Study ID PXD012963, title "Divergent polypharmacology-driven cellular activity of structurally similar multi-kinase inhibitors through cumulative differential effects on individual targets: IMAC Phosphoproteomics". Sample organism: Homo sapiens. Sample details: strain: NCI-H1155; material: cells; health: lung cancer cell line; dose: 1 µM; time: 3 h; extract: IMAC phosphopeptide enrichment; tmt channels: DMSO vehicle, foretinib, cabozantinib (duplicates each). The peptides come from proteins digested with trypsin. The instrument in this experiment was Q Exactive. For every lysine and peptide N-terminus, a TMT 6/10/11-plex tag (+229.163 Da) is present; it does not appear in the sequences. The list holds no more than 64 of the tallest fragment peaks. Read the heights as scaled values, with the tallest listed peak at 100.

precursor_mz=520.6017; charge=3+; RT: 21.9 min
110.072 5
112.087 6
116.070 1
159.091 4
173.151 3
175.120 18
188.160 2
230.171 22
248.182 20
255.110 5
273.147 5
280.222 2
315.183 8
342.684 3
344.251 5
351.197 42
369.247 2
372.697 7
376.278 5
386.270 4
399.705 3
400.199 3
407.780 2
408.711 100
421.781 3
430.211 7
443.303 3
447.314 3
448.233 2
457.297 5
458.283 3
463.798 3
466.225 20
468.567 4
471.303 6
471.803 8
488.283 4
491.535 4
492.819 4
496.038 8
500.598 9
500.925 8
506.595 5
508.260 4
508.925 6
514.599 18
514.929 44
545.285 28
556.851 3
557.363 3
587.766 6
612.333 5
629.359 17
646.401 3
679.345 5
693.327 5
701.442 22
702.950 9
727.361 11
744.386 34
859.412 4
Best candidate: RGADDDRPSWR
Probability correct: 99%
Modified residues: only the fixed ones | Chemical formula: C62[13C]4H103N22[15N]O21 | Theoretical neutral mass: 1558.7803 Da | Explained intensity: 69% | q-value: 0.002 | Protein: Eukaryotic translation initiation factor 3 subunit A (EIF3A, Q14152) | Taxon: Homo sapiens | Order taken from the database: G2-D4, S9-W10
Fragment matches:
m/z 112.09: immonium R-NH3
m/z 159.09: immonium W
m/z 175.12: y1
m/z 230.17: intact tag
m/z 273.15: y4²⁺
m/z 315.18: b4²⁺
m/z 342.68: y5-NH3²⁺
m/z 351.20: y5²⁺
m/z 372.70: b5²⁺
m/z 386.27: b1
m/z 399.71: y6-H2O²⁺
m/z 400.20: y6-NH3²⁺
m/z 408.71: y6²⁺
m/z 430.21: b6²⁺
m/z 448.23: y3
m/z 466.23: y7²⁺
m/z 508.26: b7²⁺
m/z 514.60: precursor-H2O³⁺
m/z 514.93: precursor-NH3³⁺
m/z 545.29: y4
m/z 587.77: y10²⁺
m/z 612.33: b4-NH3
m/z 629.36: b4
m/z 727.36: b5-NH3
m/z 744.39: b5
m/z 859.41: b6